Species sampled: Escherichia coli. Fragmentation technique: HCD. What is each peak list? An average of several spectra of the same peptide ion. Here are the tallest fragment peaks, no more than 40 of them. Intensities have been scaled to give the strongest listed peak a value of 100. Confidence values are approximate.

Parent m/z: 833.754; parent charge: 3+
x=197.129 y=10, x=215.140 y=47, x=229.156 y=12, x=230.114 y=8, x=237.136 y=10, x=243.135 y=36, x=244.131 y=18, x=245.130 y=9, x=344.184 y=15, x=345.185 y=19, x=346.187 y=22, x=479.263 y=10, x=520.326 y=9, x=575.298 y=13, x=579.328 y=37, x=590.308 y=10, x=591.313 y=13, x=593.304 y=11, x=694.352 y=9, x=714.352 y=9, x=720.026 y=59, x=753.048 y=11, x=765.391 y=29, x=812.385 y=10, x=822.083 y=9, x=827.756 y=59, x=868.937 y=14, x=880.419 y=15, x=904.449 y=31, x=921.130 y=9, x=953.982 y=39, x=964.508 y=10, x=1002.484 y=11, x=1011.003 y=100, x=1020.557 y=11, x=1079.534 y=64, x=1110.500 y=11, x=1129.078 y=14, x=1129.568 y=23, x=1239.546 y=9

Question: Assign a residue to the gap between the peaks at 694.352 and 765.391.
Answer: The separation is 71.039, consistent with alanine (A) at residue mass 71.037.

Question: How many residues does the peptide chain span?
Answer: 22 amino acid residues.

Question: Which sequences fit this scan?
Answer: ELVHNVALRVEETEDADAFRVS - confident

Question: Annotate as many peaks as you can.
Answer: y18^2 = 1011.00, y19^2 = 1079.53, precursor-H2O^3 = 827.76, y19^3 = 720.03, a2 = 215.14, y17^2 = 953.98, y5 = 579.33, b2 = 243.14, y16^2 = 904.45, y7 = 765.39, y20^2+i = 1129.57, y8 = 880.42, y15^2 = 868.94, y20^2 = 1129.08, b5-H2O = 575.30, y20^3 = 753.05, y18-NH3^2 = 1002.48, b5 = 593.30, y10 = 1110.50, internal VH = 237.14, b4 = 479.26, y14^2 = 812.39, y11 = 1239.55, y6 = 694.35